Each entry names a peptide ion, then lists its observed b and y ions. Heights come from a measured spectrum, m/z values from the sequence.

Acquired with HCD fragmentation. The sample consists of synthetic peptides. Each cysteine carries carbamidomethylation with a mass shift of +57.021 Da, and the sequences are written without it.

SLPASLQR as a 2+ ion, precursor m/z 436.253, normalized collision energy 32
peak 175.119 / 9 "y1"
peak 201.123 / 12 "b2"
peak 298.176 / 1 "b3"
peak 303.178 / 4 "y2"
peak 336.195 / 100 "y6++"
peak 369.213 / 1 "b4"
peak 416.262 / 6 "y3"
peak 503.294 / 63 "y4"
peak 574.331 / 66 "y5"
peak 671.383 / 94 "y6"

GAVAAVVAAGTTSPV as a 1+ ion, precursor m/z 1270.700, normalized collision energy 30
peak 215.139 / 15 "y2"
peak 228.134 / 5 "b3"
peak 299.171 / 15 "b4"
peak 302.171 / 5 "y3"
peak 370.208 / 62 "b5"
peak 469.277 / 100 "b6"
peak 568.345 / 48 "b7"
peak 632.325 / 3 "y7"
peak 639.382 / 55 "b8"
peak 703.362 / 3 "y8"
peak 710.420 / 39 "b9"
peak 767.441 / 20 "b10"
peak 802.430 / 2 "y9"
peak 868.489 / 8 "b11"

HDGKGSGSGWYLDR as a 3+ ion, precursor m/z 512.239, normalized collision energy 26
peak 175.119 / 25 "y1"
peak 253.093 / 16 "b2"
peak 283.650 / 6 "y4++"
peak 290.146 / 11 "y2"
peak 291.635 / 3 "b6++"
peak 320.146 / 3 "b7++"
peak 363.662 / 10 "b8++"
peak 376.690 / 6 "y5++"
peak 392.173 / 3 "b9++"
peak 403.230 / 43 "y3"
peak 438.210 / 6 "b4"
peak 477.227 / 3 "y8++"
peak 485.212 / 23 "b10++"
peak 495.231 / 6 "b5"
peak 566.293 / 100 "y4"
peak 566.744 / 10 "b11++"
peak 582.263 / 2 "b6"
peak 613.302 / 3 "y11++"
peak 641.812 / 16 "y12++"
peak 680.799 / 20 "b13++"
peak 699.326 / 38 "y13++"
peak 726.317 / 6 "b8"
peak 752.373 / 23 "y5"
peak 783.338 / 13 "b9"
peak 809.394 / 30 "y6"
peak 896.426 / 9 "y7"
peak 953.448 / 8 "y8"
peak 969.417 / 6 "b10"
peak 1040.480 / 2 "y9"
peak 1097.501 / 8 "y10"